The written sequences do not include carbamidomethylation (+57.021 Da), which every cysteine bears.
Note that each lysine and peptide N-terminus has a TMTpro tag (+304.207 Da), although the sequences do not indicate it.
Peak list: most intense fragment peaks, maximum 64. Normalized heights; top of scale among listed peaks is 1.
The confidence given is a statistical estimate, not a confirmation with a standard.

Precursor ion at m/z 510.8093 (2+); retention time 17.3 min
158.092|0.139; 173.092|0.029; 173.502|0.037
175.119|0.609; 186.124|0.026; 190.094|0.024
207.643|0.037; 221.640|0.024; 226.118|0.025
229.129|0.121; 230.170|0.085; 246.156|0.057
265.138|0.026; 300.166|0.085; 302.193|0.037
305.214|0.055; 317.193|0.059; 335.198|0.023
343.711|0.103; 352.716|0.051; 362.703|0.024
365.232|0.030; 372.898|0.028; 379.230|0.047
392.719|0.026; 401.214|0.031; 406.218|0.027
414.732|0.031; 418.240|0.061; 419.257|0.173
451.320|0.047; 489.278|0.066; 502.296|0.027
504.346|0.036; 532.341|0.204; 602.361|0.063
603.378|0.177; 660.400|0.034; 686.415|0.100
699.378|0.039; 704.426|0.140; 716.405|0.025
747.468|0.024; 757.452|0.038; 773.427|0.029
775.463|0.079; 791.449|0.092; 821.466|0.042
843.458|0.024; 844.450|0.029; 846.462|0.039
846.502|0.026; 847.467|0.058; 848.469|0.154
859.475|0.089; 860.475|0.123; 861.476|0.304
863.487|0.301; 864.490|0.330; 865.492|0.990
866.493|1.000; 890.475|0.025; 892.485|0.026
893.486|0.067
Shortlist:
* NLATAAR: almost certain, 99%
Modifications: only the fixed ones
Calculated mass: 1019.6048 Da
Matched intensity: 34%
Backbone bonds with an ion: 6 of 6
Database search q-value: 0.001
Precursor neutral mass: 1019.604 Da
Peak identities:
mz,ion
158.092,y1-NH3+
175.119,y1+
229.129,y2-NH3+
246.156,y2+
300.166,y3-NH3+
305.214,cleaved tag
317.193,y3+
401.214,y4-NH3+
418.240,y4+
419.257,b1+
489.278,y5+
502.296,precursor-NH3++
504.346,a2+
532.341,b2+
602.361,y6+
603.378,b3+
686.415,b4-H2O+
704.426,b4+
747.468,a5+
757.452,b5-H2O+
775.463,b5+
846.502,b6+

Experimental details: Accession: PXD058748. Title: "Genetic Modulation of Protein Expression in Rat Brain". Taxonomy: Rattus norvegicus. Sample conditions: material: whole brain. Protein cleavage by trypsin. Instrument used: Orbitrap Fusion. Fragmentation used: HCD.